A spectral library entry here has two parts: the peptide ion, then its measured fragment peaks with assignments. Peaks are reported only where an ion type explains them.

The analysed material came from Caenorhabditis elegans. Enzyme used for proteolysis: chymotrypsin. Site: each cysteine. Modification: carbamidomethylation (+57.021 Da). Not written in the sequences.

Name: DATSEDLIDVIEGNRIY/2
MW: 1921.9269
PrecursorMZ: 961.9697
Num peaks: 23
187.0719 181 b2
217.0818 86 int(SE)
229.1185 75 int(DL)
245.0763 99 int(ED)
288.1188 126 b3
332.1089 171 int(SED)
342.2028 83 int(DLI)
357.1394 156 b4-H2O
433.1580 205 int(TSED)
486.1861 80 b5-H2O
601.2097 134 b6-H2O
619.2196 161 b6
622.3322 482 y5
714.2943 124 b7-H2O
751.3744 396 y6
864.4590 640 y7
1078.5564 999 y9
1191.6385 704 y10
1304.7314 292 y11
1419.7429 269 y12
1530.7894 85 y13-H2O
1548.7906 185 y13
1635.8248 121 y14
Estimated confidence: 99%

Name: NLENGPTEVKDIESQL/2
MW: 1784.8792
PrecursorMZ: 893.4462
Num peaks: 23
198.0874 70 int(SQ-H2O)
200.1395 999 a2
211.1078 176 b2-NH3
216.0980 343 int(SQ)
226.0826 79 int(EN-H2O)
228.1345 592 b2
242.1502 366 y2-H2O
244.0927 79 int(EN)
260.1605 71 y2
330.1667 142 y3-NH3
339.1676 88 b3-H2O
357.1779 369 b3
385.1727 101 int(GPTE)
486.2573 73 int(KDIE)
528.2406 75 b5
670.3411 132 int(PTEVKD)
832.4439 206 y7
931.5126 85 y8
1180.5544 132 b11-NH3
1197.5798 180 b11
1315.6782 125 y12
1412.7006 74 y13-NH3
1429.7214 62 y13
Estimated confidence: 99%

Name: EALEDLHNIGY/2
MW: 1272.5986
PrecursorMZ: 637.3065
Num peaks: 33
136.0759 661 imm Y
173.0923 972 a2
182.0814 999 y1
200.1396 143 int(NI-CO)
201.0873 945 b2
215.1396 228 int(LE-CO)
223.1557 81 int(LH-CO)
228.1347 117 int(NI)
239.1031 702 y2
243.1343 305 int(LE)
245.0774 154 int(ED)
251.1509 222 int(LH)
252.1096 528 int(HN)
296.1611 269 b3-H2O
314.1717 86 b3
358.1620 271 int(LED)
365.1940 457 int(LHN)
422.2152 90 int(HNIG)
478.2803 90 int(LHNI)
480.2217 494 int(DLHN)
495.2211 329 int(EDLH)
540.2313 259 b5-H2O
603.2899 297 y5
716.3737 119 y6
790.3755 307 b7-H2O
808.3849 138 b7
831.4001 120 y7
904.4172 782 b8-H2O
922.4305 198 b8
942.4323 109 y8-H2O
960.4440 160 y8
1017.5012 76 b9-H2O
1074.5242 151 b10-H2O
Estimated confidence: 99%

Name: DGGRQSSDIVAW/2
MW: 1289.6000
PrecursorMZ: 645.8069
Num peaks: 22
143.1180 15 int(VA-CO)
159.0918 88 imm W
171.1129 15 int(VA)
205.0973 456 y1
213.1599 10 int(IV)
258.1238 22 y2-H2O
276.1347 242 y2
386.1789 23 b4
402.1688 66 b8^2
497.2107 11 b5-NH3
514.2391 10 b5
601.2687 19 b6
688.3021 92 b7
759.3635 13 y7-H2O
785.3185 48 b8-H2O
803.3295 999 b8
888.4176 70 y8-NH3
916.4138 588 b9
987.4863 242 a10
1015.4809 248 b10
1058.5227 193 a11
1086.5182 164 b11
Estimated confidence: 99%

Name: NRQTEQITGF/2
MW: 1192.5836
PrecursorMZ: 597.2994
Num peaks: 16
120.0808 999 imm F
166.0865 429 y1
205.0974 356 y2-H2O
223.1080 306 y2
306.1458 97 y3-H2O
324.1561 106 y3
500.2546 73 b4
601.3063 82 a5
629.3012 401 b5
729.3636 104 a6
757.3602 610 b6
842.4490 539 a7
870.4471 285 b7
943.4958 184 a8
971.4940 79 b8
1028.5109 137 b9
Estimated confidence: 99%

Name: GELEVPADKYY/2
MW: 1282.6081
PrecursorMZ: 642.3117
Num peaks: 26
136.0758 244 imm Y
159.0760 215 a2
182.0812 139 y1
187.0715 767 b2
272.1608 97 a3
282.1452 53 b3-H2O
284.1246 665 int(PAD)
300.1558 529 b3
315.1668 116 int(ADK)
342.2030 93 int(LEV)
345.1449 97 y2
383.1929 95 int(VPAD)
401.2033 138 a4
407.1933 123 int(DKY)
411.1881 70 b4-H2O
412.2198 999 int(PADK)
429.1983 304 b4
473.2397 198 y3
478.2303 87 int(ADKY)
575.2828 772 int(PADKY)
588.2672 97 y4
659.3038 70 y5
738.3462 70 y6-H2O
756.3565 823 y6
838.4058 71 y7-NH3
855.4263 110 y7
Estimated confidence: 99%